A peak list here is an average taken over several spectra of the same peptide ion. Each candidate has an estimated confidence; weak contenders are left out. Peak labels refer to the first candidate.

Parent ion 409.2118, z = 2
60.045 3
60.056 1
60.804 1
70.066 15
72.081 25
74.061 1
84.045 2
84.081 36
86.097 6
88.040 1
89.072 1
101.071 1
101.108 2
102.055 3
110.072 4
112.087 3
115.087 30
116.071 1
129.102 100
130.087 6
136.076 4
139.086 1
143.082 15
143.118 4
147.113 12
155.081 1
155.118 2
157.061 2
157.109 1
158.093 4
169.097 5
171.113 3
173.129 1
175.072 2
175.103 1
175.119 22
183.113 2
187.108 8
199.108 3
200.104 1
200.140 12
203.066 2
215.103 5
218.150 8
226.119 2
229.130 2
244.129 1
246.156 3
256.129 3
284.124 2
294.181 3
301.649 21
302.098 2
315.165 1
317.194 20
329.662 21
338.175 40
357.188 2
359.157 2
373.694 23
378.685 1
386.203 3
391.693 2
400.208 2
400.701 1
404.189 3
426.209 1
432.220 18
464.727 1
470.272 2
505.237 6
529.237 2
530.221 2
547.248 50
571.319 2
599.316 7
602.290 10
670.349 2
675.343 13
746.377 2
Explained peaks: K-NH3 immonium at 84.081, D immonium at 88.040, K immonium at 101.108, R-NH3 immonium at 112.087, a2 at 115.087, b2 at 143.082, y1-H2O at 157.109, y1-NH3 at 158.093, y1 at 175.119, AK internal at 200.140, y2-NH3 at 229.130, KD internal at 244.129, y2 at 246.156, DDA internal at 302.098, AKD internal at 315.165, y3 at 317.194, y6-NH3++ at 329.662, y6++ at 338.175, KDD internal at 359.157, y7++ at 373.694, b4 at 386.203, prec-H2O++ at 400.208, prec-NH3++ at 400.701, y4 at 432.220, y5-H2O at 529.237, y5-NH3 at 530.221, y5 at 547.248, y6 at 675.343, y7 at 746.377
Sequence: AAKDDAAR (prob. 0.99)
Elemental formula: C32H56N12O13 | Share of listed intensity explained: 52% | Cleavages seen: 7 of 7 | Protein: Major outer membrane lipoprotein Lpp (lpp, P69776)

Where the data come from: The sample derives from Escherichia coli. For these spectra the fragmentation method was HCD.